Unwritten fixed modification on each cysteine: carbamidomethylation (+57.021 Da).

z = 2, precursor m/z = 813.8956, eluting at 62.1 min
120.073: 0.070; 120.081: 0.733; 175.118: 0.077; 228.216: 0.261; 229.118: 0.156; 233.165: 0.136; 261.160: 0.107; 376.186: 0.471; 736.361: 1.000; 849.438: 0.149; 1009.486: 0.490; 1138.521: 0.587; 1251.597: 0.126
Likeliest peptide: LDFIECIPFSETR (confidence 0.99)
Monoisotopic mass: 1625.7759 Da | Precursor error: +0.4 ppm | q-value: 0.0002 | Taxon: Caulobacter vibrioides | Neutral mass: 1625.777 Da
Peaks accounted for:
m/z 120.081: immonium F
m/z 175.118: y1+
m/z 229.118: b2+
m/z 233.165: internal-FI-CO
m/z 261.160: internal-FI
m/z 376.186: b3+
m/z 736.361: y6+
m/z 849.438: y7+
m/z 1009.486: y8+
m/z 1138.521: y9+
m/z 1251.597: y10+

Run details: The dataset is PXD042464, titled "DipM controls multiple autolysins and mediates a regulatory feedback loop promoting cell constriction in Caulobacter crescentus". The sample under study is from Caulobacter vibrioides. Conditions of this sample: strain: NA1000 derivative; material: cells; extract: anti-FLAG co-immunoprecipitation after formaldehyde crosslinking. The digesting enzyme was trypsin. Data were collected with HCD fragmentation on Q Exactive Plus.